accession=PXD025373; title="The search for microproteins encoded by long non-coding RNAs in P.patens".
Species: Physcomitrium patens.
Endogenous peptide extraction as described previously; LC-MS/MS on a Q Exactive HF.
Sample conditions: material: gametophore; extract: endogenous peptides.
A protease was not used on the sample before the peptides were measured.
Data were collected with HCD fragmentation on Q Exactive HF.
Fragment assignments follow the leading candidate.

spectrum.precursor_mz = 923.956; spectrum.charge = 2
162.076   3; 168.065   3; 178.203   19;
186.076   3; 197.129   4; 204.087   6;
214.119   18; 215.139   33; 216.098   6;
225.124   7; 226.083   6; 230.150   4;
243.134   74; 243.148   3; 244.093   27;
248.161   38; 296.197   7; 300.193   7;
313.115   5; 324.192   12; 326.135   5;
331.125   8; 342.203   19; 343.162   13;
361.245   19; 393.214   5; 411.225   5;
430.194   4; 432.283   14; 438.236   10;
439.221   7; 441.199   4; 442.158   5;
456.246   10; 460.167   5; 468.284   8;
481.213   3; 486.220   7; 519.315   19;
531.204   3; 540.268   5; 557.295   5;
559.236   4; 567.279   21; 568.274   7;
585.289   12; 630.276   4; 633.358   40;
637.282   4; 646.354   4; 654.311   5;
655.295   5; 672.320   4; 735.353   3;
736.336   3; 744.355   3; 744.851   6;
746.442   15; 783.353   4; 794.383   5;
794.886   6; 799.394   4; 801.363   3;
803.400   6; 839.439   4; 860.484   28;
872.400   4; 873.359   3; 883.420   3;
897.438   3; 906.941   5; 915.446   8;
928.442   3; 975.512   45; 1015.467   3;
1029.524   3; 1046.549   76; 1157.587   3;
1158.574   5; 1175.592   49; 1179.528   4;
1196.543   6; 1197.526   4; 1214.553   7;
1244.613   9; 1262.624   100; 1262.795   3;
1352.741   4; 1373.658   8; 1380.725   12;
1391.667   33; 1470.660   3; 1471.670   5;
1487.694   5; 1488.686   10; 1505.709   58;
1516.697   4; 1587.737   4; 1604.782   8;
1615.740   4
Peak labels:
248.16,y2 +TK
361.25,y3 +I
432.28,y4 +A
519.32,y5 +S
633.36,y6 +N
746.44,y7 +I
860.48,y8 +N
975.51,y9 +D
1046.55,y10 +A
1175.59,y11 +E
1262.62,y12 +S
1391.67,y13 +E
1505.71,y14 +N
1604.78,y15 +V
243.13,b2 +EL
342.20,b3 +V
456.25,b4 +N
585.29,b5 +E
672.32,b6 +S
801.36,b7 +E
872.40,b8 +A
1214.55,b11 +DNI
230.15,y2-H2O
1029.52,y10-NH3
1157.59,y11-H2O
1158.57,y11-NH3
1244.61,y12-H2O
1373.66,y13-H2O
1487.69,y14-H2O
1488.69,y14-NH3
744.36,y14-H2O 2+
744.85,y14-NH3 2+
794.38,y15-NH3 2+
225.12,b2-H2O
324.19,b3-H2O
438.24,b4-H2O
439.22,b4-NH3
567.28,b5-H2O
654.31,b6-H2O
655.30,b6-NH3
783.35,b7-H2O
1196.54,b11-H2O
1197.53,b11-NH3
215.14,a2
557.30,a5
915.45,prec-NH3 2+
214.12,internal VN
216.10,internal NE-CO
226.08,internal NE-H2O
244.09,internal NE
313.12,internal NES-H2O
331.13,internal NES
343.16,internal VNE
430.19,internal VNES
460.17,internal NESE
794.89,y15-NH3 2+ isotope
Best match: ELVNESEADNINSAITK
Assignment confidence: 0.99
Next best: n/a
Modifications: none; Calculated monoisotopic mass: 1845.8956 Da; Share of listed intensity explained: 82%; Backbone bonds with an ion: 14 of 16; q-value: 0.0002; Measured neutral mass: 1845.897 Da